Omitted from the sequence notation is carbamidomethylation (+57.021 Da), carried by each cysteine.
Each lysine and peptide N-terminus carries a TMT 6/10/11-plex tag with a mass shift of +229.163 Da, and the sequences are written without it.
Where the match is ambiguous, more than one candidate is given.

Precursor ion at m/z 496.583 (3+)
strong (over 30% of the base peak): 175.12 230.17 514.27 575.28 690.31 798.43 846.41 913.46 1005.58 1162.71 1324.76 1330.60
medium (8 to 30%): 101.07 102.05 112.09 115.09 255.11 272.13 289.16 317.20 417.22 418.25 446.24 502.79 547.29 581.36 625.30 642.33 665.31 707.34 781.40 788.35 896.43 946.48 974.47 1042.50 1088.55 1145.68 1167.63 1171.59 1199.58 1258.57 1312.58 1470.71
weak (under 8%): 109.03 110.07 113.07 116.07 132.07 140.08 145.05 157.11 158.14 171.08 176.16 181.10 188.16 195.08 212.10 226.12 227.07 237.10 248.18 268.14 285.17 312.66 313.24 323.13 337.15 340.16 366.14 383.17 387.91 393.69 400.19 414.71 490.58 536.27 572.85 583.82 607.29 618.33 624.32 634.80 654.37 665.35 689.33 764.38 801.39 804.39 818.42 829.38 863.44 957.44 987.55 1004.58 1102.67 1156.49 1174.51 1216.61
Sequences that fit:
1. SEEN[Deamidated]RQPQNR (0.99)
PTMs: deamidation on N4
Cleavages seen: 9 of 9
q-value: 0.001
Protein's organism: Nematostella vectensis
Assigned peaks:
514.27	y4
798.43	y6
175.12	y1
913.46	y7
846.41	b5
575.28	b3
690.31	b4
230.17	tag ion
112.09	imm(R-NH3)
446.24	b2
974.47	b6
642.33	y5
1199.58	b8
1042.50	y8
781.40	y6-NH3
101.07	imm(Q)
625.30	y5-NH3
547.29	a3
272.13	y2-NH3
946.48	a6
317.20	b1
102.05	imm(E)
896.43	y7-NH3
417.22	y3
289.16	y2
418.25	a2
829.38	b5-NH3
818.42	a5
226.12	internal QP
400.19	y3-NH3
490.58	precursor-H2O(3+)
157.11	y1-H2O
957.44	b6-NH3
340.16	internal PQN
285.17	internal RQ
414.71	b5-H2O(2+)
536.27	b7(2+)

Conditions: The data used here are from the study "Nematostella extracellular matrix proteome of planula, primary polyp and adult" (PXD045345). Organism(s): Nematostella vectensis. Recorded for this sample: material: decellularized mesoglea (extracellular matrix). For digestion, trypsin was used. Mass spectrometer used: Q Exactive.